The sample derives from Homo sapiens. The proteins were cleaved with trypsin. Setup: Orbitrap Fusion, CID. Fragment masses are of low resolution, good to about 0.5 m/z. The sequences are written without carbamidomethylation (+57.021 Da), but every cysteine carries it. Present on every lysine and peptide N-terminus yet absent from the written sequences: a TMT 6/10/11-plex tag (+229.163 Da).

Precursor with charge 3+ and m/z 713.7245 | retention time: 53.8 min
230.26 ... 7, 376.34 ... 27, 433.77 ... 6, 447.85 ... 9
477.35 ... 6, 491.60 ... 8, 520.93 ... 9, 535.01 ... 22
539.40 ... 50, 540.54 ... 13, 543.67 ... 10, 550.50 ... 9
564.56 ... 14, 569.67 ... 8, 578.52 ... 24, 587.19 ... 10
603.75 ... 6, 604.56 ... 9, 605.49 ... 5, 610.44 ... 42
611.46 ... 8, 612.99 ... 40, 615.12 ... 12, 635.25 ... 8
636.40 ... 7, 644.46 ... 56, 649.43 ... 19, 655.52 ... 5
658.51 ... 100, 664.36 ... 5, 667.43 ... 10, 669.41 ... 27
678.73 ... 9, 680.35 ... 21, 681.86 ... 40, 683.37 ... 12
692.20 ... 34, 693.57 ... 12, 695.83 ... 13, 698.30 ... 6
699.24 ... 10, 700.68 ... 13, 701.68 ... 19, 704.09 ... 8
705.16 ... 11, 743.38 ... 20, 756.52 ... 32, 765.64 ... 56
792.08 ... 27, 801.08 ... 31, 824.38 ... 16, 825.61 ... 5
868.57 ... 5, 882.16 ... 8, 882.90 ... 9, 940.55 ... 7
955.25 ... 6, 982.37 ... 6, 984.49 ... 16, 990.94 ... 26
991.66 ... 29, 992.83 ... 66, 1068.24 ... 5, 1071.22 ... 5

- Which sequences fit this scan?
  KFCSSSCITAYK [confident]

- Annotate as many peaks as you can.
  y1 = 376.34, y2 = 539.40, y3 = 610.44, y6 = 984.49, b3^2+ = 447.85, b5^2+ = 535.01, b6^2+ = 578.52, b7^2+ = 658.51, b9^2+ = 765.64, b10^2+ = 801.08, b11^2+ = 882.90, b7-H2O^2+ = 649.43, b9-H2O^2+ = 756.52, b10-H2O^2+ = 792.08, y2 iso1 = 540.54, y3 iso1 = 611.46

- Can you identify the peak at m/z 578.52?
  m/z 578.52 is b6^2+: the first 6 residues (KFCSSS), charge 2+.

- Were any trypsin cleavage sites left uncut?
  The missed-cleavage count is 1, with no cut after K1.

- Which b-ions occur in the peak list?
  b3, b5, b6, b7, b9, b10 and b11.